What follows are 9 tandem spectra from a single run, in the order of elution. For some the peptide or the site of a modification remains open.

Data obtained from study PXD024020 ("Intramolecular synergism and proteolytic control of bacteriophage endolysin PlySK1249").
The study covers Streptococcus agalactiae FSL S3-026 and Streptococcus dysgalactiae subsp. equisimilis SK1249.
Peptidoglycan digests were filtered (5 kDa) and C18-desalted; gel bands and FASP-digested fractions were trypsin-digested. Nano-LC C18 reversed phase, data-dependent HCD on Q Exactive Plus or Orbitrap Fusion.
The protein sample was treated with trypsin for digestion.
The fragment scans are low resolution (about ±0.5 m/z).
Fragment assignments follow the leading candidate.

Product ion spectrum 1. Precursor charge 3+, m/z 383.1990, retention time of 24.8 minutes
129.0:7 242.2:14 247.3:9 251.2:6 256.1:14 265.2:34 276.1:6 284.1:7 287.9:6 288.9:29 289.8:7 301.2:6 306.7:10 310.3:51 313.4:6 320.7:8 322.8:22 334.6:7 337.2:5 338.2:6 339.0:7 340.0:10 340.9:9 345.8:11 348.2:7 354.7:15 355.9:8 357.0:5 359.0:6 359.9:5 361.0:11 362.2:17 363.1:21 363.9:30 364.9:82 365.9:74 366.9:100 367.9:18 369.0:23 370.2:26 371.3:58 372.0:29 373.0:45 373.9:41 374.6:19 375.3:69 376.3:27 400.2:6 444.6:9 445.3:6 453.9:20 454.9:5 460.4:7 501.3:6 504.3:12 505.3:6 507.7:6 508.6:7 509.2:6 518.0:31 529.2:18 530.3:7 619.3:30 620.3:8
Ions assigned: nothing assigned
Peptide call: no reliable match
Neutral mass: 1146.575 Da

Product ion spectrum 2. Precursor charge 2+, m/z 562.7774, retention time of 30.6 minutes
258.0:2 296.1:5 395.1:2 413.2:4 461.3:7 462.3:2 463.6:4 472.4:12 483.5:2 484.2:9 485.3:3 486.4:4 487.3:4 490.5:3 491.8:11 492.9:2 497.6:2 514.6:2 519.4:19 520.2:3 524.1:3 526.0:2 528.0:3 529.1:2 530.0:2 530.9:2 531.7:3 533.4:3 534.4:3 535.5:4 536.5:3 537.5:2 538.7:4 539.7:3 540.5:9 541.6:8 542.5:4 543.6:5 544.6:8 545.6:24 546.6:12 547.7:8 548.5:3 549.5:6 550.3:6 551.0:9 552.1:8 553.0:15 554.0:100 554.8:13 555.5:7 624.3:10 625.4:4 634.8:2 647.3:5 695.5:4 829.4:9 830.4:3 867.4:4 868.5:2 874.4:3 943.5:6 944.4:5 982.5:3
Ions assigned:
y4 461.3
y5 624.3
y6 695.5
y8 867.4
b2 258.0
b4-NH3 413.2
b5-NH3 484.2
b6-NH3 647.3
b8-NH3 874.4
prec-H2O^2 554.0
y4 M+1 462.3
b5-NH3 M+1 485.3
y5 M+1 625.4
y8 M+1 868.5
Peptide call: QETAAYQVSK
Estimated probability: 0.35
Other possibilities: something else (prob. 0.65)
Neutral mass: 1123.540 Da

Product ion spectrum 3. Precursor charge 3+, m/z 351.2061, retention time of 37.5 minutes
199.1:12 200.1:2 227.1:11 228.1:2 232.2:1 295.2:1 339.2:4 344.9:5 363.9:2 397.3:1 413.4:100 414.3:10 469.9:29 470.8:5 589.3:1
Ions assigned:
y5 589.3
y7^2 413.4
y8^2 469.9
b2 227.1
a2 199.1
Peptide call: IIVHAELEK
Estimated probability: 0.90
Other possibilities: none found
PTMs: none
Chemical formula: C48H82N12O14
Calculated mass: 1050.6073 Da
Share of listed intensity explained: 82%
Cleavages seen: 3 of 8
Neutral mass: 1050.596 Da
Order not fixed by the main ion series: V3-H4, A5-K9

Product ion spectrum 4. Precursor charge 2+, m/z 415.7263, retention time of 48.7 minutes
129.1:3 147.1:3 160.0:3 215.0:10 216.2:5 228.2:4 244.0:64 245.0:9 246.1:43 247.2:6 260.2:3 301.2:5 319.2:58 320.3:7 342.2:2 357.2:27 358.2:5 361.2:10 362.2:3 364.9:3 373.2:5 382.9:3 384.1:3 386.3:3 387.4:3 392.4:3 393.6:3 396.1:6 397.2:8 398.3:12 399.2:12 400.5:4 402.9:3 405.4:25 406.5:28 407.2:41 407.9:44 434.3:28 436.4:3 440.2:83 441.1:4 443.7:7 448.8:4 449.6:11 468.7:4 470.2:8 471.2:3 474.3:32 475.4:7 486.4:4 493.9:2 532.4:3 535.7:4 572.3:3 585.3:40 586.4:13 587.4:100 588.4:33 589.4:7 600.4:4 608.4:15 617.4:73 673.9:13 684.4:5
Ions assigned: nothing assigned
Peptide call: no reliable match
Neutral mass: 829.438 Da

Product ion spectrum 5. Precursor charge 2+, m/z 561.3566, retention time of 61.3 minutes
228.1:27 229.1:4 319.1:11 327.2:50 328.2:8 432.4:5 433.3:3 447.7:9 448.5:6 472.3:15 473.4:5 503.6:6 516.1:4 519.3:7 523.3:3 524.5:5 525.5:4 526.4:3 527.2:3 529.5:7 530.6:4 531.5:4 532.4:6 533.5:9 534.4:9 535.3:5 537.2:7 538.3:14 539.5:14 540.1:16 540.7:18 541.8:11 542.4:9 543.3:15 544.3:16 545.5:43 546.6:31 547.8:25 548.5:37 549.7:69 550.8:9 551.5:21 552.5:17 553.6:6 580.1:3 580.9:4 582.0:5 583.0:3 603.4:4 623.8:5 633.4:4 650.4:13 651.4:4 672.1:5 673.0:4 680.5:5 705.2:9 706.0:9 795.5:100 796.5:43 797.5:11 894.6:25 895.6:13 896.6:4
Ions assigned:
y4 472.3
y7 795.5
y8 894.6
y8^2 447.7
b2 228.1
b3 327.2
b5 537.2
b6 650.4
y6-H2O 680.5
b5-H2O 519.3
b6-NH3 633.4
y4 M+1 473.4
b6 M+1 651.4
y7 M+1 796.5
y8 M+1 895.6
Peptide call: VQVPLIPISR
Estimated probability: 0.55
Other possibilities: something else (prob. 0.45)
Neutral mass: 1120.699 Da

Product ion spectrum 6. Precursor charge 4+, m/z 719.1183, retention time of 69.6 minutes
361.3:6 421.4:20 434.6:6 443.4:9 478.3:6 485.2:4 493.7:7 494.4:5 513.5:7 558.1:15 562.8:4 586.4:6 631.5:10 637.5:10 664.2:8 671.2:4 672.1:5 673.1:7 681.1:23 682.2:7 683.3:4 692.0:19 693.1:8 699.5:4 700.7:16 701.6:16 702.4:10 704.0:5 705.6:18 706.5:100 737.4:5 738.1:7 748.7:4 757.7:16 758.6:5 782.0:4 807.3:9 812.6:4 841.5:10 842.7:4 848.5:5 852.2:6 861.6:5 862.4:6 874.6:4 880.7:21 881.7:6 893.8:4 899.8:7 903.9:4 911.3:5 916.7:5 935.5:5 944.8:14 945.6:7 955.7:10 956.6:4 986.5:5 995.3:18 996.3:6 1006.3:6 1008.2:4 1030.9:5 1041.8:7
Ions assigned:
y8 841.5
y8^2 421.4
y9 955.7
y14^2 757.7
y15^2 807.3
y16^2 880.7
y18^2 944.8
y19^2 995.3
b8^2 443.4
b11^2 558.1
b12^2 631.5
b13^2 681.1
y13-H2O^2 692.0
b6 or y13^2 700.7
y8 M+1 842.7
y9 M+1 956.6
Peptide call: QAISNWNATGAFVLQTTDNPNADIIAK
Estimated probability: 0.90
Other possibilities: none found
PTMs: none
Chemical formula: C126H197N35O42
Calculated mass: 2872.4355 Da
Share of listed intensity explained: 36%
Cleavages seen: 7 of 26
Neutral mass: 2872.444 Da
Order not fixed by the main ion series: Q1-A8, G10-A11, L14-D18, P20-K27

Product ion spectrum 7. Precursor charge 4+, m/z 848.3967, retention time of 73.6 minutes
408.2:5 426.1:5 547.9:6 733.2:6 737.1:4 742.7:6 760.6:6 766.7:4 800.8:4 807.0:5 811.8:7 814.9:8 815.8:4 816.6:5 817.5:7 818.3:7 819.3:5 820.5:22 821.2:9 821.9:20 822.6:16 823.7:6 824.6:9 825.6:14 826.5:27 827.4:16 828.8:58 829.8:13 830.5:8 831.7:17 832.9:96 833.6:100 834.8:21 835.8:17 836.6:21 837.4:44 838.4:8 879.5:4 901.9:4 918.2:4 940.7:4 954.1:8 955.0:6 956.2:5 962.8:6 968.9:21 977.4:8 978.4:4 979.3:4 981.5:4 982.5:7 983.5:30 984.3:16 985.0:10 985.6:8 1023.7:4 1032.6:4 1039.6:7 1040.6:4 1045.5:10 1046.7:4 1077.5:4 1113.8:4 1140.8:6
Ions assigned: nothing assigned
Peptide call: no confident match
Neutral mass: 3389.558 Da

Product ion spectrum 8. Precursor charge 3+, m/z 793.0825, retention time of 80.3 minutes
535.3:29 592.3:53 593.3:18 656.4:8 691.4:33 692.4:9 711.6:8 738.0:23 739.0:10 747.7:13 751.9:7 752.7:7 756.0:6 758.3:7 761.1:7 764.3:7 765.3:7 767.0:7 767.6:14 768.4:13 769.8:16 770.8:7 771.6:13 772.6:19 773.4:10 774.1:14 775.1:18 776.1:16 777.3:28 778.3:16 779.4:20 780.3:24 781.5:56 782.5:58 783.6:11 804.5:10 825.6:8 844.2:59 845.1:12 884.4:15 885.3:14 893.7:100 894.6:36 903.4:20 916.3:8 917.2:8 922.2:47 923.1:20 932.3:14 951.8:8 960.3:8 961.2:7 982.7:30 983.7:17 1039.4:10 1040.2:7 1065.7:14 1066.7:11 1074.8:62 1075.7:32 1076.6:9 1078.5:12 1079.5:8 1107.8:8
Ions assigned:
y5 535.3
y6 592.3
y7 691.4
y8 804.5
y9 903.4
y14^2 747.7
y21^2 1074.8
b7 656.4
b9 884.4
b14^2 738.0
b16^2 844.2
b17^2 893.7
b18^2 922.2
b21^2 1065.7
y6 M+1 593.3
y7 M+1 692.4
Peptide call: LDVEAGAEVTFNEVVLVGGETTK
Estimated probability: 0.90
Other possibilities: none found
PTMs: none
Chemical formula: C104H169N25O38
Calculated mass: 2376.2060 Da
Share of listed intensity explained: 42%
Cleavages seen: 9 of 22
Neutral mass: 2376.226 Da
Order not fixed by the main ion series: L1-D2, V3-A7, E8-V9, T10-V14, G19-T21, T22-K23

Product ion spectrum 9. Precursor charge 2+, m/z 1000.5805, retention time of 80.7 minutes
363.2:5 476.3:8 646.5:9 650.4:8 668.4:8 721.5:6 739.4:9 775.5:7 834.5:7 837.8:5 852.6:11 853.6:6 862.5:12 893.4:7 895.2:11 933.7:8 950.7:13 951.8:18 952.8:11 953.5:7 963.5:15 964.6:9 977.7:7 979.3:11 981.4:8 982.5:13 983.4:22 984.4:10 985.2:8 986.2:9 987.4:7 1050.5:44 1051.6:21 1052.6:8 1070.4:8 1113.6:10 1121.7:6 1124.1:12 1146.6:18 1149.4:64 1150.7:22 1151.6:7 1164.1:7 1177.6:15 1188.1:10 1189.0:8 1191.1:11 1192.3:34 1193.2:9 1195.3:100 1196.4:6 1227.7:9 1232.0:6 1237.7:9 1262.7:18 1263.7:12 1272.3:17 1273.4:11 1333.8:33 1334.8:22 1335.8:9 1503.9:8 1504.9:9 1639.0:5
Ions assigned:
y3 363.2
y4 476.3
y6 646.5
y7 775.5
y8 862.5
y9 963.5
y10 1050.5
y11 1149.4
y12 1262.7
y13 1333.8
y15 1503.9
y17^2 837.8
b10 950.7
b7-NH3 650.4
b8-NH3 721.5
b9-NH3 834.5
b10-NH3 933.7
b12-NH3 1121.7
y9 M+1 964.6
y10 M+1 1051.6
y12 M+1 1263.7
y13 M+1 1334.8
y15 M+1 1504.9
Peptide call: VLNGLGIAIVSTSEGLLTDK
Estimated probability: 0.90
Other possibilities: none found
PTMs: none
Chemical formula: C88H154N22O30
Calculated mass: 1999.1201 Da
Share of listed intensity explained: 40%
Cleavages seen: 12 of 19
Neutral mass: 1999.146 Da
Order not fixed by the main ion series: V1-N3, G4-L5, G6-I7, G15-L16, T18-K20